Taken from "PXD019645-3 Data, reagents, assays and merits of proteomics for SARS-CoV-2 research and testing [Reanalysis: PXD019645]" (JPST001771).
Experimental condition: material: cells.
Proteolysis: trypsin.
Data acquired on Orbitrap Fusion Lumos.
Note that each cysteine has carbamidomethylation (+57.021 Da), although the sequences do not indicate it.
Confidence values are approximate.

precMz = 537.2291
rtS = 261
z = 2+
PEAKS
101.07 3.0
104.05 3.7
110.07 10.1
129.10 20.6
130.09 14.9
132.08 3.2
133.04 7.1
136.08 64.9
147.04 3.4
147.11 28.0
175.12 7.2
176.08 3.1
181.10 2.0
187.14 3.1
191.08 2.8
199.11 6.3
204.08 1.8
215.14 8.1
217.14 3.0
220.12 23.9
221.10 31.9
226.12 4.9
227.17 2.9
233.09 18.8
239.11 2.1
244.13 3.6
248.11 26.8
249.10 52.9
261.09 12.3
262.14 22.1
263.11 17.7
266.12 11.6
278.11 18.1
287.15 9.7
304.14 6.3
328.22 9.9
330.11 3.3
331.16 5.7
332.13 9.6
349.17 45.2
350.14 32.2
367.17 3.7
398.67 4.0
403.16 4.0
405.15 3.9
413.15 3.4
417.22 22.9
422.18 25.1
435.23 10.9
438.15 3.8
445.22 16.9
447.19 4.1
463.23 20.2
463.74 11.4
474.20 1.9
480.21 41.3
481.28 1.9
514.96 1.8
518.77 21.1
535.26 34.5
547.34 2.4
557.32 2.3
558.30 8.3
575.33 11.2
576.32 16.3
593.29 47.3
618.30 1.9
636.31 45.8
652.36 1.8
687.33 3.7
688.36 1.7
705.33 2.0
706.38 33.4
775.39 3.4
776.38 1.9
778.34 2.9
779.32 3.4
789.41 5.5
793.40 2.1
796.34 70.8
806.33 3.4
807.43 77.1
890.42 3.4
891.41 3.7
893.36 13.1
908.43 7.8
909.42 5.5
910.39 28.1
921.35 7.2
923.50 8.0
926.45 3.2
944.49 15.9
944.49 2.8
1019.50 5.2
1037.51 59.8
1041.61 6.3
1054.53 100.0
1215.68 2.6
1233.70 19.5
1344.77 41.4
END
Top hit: YNCTLCSR
Match confidence: 0.99
Molecular formula: C42H68N14O15S2 | Bond coverage: 6 of 7 | Precursor neutral mass: 1072.444 Da | Residues the ladder does not order: C6-S7
Fragment matches: 175.12 [y1]; 422.18 [y3]; 535.26 [y4]; 636.31 [y5]; 796.34 [y6]; 398.67 [y6++]; 910.39 [y7]; 278.11 [b2]; 438.15 [b3]; 405.15 [y3-NH3]; 618.30 [y5-H2O]; 778.34 [y6-H2O]; 779.32 [y6-NH3]; 893.36 [y7-NH3]; 261.09 [b2-NH3]; 133.04 [imm(C(cam))]; 136.08 [imm(Y)]
Apparently also in the isolation window: QHTILMSDK (2+), giving 147.11 [y1]; 262.14 [y2]; 266.12 [b2]; 349.17 [y3]; 367.17 [b3]; 480.21 [y4]; 593.29 [y5]; 706.38 [y6]; 807.43 [y7]; 944.49 [y8]